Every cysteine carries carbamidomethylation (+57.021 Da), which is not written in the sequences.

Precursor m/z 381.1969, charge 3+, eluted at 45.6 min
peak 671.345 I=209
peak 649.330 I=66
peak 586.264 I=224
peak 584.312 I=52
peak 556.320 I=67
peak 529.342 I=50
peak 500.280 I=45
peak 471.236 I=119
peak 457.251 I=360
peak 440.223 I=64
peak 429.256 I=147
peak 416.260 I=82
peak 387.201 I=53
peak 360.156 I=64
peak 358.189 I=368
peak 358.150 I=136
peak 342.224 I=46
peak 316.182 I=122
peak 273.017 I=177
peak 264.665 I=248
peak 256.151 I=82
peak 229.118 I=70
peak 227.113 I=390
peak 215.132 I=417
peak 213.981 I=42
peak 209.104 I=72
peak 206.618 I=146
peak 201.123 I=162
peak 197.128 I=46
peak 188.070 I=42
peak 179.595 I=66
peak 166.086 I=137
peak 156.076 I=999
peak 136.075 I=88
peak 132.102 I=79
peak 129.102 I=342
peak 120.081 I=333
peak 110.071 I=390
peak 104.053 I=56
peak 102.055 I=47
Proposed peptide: SNRVVDLMAH - 0.99
Modifications: none
Elemental formula: C47H80N16O15S
Calculated monoisotopic mass: 1140.5710 Da
Mass error: -1.8 ppm
Bond coverage: 7 of 9
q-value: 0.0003
Protein's organism: Homo sapiens
Precursor neutral mass: 1140.569 Da
Ion assignments:
peak 671.345 I=209 [b6]
peak 649.330 I=66 [?]
peak 586.264 I=224 [y5]
peak 584.312 I=52 [?]
peak 556.320 I=67 [b5]
peak 529.342 I=50 [?]
peak 500.280 I=45 [?]
peak 471.236 I=119 [y4]
peak 457.251 I=360 [b4]
peak 440.223 I=64 [b4-17]
peak 429.256 I=147 [a4]
peak 416.260 I=82 [?]
peak 387.201 I=53 [?]
peak 360.156 I=64 [internal-DLM]
peak 358.189 I=368 [?]
peak 358.150 I=136 [y3]
peak 342.224 I=46 [?]
peak 316.182 I=122 [?]
peak 273.017 I=177 [?]
peak 264.665 I=248 [?]
peak 256.151 I=82 [?]
peak 229.118 I=70 [internal-DL]
peak 227.113 I=390 [y2]
peak 215.132 I=417 [?]
peak 213.981 I=42 [?]
peak 209.104 I=72 [y2-18]
peak 206.618 I=146 [?]
peak 201.123 I=162 [internal-DL-28]
peak 197.128 I=46 [?]
peak 188.070 I=42 [?]
peak 179.595 I=66 [b3^2]
peak 166.086 I=137 [?]
peak 156.076 I=999 [y1]
peak 136.075 I=88 [?]
peak 132.102 I=79 [?]
peak 129.102 I=342 [?]
peak 120.081 I=333 [?]
peak 110.071 I=390 [Imm-H]
peak 104.053 I=56 [Imm-M]
peak 102.055 I=47 [?]

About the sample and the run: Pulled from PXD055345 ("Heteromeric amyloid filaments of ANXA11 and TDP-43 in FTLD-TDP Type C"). The sample originates from Homo sapiens. The sample: material: prefrontal cortex, sarkosyl-insoluble filament extract; clinical group: FTLD-TDP type C; extract: sarkosyl-insoluble, chymotrypsin digest; fraction: 2. Digest: chymotrypsin. Spectra from Q Exactive Plus, fragmentation method HCD.